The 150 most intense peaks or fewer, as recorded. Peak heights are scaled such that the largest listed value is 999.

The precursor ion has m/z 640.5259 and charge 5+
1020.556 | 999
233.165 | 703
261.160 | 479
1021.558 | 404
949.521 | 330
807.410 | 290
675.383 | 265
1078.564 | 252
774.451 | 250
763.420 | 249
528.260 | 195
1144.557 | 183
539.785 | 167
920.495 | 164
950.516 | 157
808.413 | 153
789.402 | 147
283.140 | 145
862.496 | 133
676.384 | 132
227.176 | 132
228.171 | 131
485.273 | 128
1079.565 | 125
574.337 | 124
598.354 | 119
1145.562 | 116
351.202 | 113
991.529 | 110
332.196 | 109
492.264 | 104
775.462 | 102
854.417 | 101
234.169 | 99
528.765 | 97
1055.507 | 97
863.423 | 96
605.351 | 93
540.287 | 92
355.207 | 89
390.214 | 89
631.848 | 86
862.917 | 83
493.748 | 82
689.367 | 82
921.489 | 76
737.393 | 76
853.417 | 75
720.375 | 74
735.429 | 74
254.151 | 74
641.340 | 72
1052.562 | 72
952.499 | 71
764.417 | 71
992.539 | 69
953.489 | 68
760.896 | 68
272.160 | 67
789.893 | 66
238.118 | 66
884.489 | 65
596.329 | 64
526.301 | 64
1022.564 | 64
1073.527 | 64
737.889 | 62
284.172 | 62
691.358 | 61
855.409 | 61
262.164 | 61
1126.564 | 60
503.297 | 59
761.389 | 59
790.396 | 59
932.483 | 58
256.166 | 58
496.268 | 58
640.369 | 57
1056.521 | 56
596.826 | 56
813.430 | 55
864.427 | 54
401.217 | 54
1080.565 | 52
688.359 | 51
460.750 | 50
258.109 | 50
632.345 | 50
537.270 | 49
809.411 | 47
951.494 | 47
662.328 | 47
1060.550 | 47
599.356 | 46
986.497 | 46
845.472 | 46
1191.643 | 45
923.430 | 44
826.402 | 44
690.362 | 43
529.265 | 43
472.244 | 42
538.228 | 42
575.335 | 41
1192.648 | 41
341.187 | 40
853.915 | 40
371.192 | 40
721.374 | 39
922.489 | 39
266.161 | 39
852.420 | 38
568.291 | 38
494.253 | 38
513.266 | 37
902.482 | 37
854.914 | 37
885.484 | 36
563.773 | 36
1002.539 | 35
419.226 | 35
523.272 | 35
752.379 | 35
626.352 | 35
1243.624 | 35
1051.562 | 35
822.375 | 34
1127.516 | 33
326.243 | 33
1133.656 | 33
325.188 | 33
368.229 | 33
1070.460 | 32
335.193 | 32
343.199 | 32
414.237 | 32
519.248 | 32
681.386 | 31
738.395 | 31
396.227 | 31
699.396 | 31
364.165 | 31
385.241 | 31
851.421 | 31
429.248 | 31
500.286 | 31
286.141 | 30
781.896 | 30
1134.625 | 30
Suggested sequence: none found

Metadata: The specimen is from Homo sapiens. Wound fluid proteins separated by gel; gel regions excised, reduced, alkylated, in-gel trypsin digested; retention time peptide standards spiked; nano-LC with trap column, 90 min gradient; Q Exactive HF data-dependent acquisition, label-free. Recorded for this sample: material: wound fluid; clinical group: fingertip amputation wound; treatment: silicone finger cap. For digestion, trypsin was used. The instrument used was Q Exactive HF.